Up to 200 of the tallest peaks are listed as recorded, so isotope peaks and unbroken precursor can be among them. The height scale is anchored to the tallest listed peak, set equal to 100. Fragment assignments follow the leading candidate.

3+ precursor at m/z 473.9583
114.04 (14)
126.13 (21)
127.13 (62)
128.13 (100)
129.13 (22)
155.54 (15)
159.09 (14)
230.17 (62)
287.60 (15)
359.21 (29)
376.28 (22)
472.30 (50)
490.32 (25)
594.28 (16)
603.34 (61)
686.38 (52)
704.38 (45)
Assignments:
mz,ion
126.13,tag reporter
127.13,tag reporter
128.13,tag reporter
129.13,tag reporter
230.17,tag ion
359.21,b1
376.28,y1
472.30,b2
490.32,y2
603.34,b3
686.38,b4-H2O
704.38,b4
Interpretation: (tmt)-ELMTILNK(tmt) 0.99
Modified residues: a TMT 6/10/11-plex tag on the N-terminus and a TMT 6/10/11-plex tag on K8
Calculated monoisotopic mass: 1418.8573 Da
Mass error: -3.0 ppm
Bonds covered: 6 of 7
Protein: Calpain small subunit 1b isoform X1 (capns1b, B3DFQ1)
Protein positions: 64-71
Taxon: Danio rerio

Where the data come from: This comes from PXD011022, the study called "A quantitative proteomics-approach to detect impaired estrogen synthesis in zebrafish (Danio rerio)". The origin of the sample is Danio rerio. Experimental condition: material: testis; time: 21 days exposure. The digestion used trypsin. The mass spectrometer was Q Exactive.